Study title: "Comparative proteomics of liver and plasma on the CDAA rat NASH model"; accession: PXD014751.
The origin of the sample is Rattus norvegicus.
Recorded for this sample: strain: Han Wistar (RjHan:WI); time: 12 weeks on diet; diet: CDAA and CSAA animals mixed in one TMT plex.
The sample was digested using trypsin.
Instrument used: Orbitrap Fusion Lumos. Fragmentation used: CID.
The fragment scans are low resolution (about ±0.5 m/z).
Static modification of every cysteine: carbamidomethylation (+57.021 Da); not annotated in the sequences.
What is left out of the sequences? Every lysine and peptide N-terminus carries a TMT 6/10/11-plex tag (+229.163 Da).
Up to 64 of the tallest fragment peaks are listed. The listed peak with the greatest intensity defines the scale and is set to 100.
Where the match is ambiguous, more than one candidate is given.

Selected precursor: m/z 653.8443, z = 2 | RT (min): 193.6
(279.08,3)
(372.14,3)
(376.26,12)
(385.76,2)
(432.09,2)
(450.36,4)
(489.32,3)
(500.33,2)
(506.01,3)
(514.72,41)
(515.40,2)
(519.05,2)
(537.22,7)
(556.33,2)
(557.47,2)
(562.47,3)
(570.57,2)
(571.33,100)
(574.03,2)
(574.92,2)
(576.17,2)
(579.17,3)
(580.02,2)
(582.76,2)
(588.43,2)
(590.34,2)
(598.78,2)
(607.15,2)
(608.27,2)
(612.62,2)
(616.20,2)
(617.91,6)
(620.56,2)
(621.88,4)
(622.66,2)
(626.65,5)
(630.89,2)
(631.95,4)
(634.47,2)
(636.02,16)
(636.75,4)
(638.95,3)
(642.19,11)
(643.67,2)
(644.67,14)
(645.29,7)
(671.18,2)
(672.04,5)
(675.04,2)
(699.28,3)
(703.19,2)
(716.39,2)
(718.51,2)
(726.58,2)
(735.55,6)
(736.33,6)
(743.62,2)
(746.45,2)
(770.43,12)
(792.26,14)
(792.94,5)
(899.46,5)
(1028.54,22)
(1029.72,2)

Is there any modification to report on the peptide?
No reportable modification.

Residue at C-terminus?
F = phenylalanine.

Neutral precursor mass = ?
1305.674 Da. Working: subtract the proton mass 1.00728 from the m/z, then multiply by 2.

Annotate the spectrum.
279.08 = y2 +LF, 537.22 = y4 +EE, 608.27 = y5 +A, 736.33 = y7 +AG, 571.33 = b3 +NNL, 642.19 = b4 +A, 699.28 = b5 +G, 770.43 = b6 +A, 899.46 = b7 +E, 1028.54 = b8 +E, 644.67 = prec-H2O²⁺, 1029.72 = b8 M+1

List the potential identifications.
NNLAGAEELF [99%]

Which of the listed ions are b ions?
b3, b4, b5, b6, b7 and b8.

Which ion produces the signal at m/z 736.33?
The annotation at m/z 736.33 is y7, which stands for the last 7 residues (AGAEELF), charge 1+.

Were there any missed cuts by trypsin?
None present.